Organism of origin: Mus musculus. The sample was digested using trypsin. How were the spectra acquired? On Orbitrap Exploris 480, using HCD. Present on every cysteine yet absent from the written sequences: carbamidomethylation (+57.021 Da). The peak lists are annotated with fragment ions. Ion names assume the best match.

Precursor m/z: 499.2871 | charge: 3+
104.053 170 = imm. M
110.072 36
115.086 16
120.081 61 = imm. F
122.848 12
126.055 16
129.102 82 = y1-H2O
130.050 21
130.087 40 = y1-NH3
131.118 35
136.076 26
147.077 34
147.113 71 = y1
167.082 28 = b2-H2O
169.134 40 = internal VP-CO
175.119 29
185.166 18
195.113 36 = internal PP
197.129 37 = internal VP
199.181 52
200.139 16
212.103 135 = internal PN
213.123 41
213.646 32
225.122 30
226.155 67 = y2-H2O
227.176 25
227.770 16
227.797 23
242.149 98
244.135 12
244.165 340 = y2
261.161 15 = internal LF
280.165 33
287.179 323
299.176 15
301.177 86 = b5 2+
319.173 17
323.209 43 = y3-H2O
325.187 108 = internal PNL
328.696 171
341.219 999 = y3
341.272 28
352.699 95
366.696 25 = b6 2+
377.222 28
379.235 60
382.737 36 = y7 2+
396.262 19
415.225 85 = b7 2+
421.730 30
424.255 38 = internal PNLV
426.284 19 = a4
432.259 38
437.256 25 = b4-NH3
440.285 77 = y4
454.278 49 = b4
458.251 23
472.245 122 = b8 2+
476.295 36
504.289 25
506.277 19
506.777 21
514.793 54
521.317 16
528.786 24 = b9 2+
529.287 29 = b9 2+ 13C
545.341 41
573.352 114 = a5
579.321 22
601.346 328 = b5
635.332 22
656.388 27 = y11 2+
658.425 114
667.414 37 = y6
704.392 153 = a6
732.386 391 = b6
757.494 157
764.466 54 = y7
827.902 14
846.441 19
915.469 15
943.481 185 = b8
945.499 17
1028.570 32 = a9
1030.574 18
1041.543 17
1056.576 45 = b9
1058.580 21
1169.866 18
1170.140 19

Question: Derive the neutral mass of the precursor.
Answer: M = (m/z − 1.00728) × 3 = 1494.839 Da.

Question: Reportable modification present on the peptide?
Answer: None.

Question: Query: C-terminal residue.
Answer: K = lysine.

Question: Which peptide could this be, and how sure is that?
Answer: PSRLFMPNLVPPK
Estimated confidence: 0.99

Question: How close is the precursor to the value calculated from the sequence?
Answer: The m/z calculates to 499.2866, so the error is +0.9 ppm.

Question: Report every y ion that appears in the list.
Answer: y1, y2, y3, y4, y6, y7 and y11.

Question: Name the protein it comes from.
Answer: Troponin T, cardiac muscle (Tnnt2, P50752), residues 79 to 91.

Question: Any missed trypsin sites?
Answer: missed=1; after R3.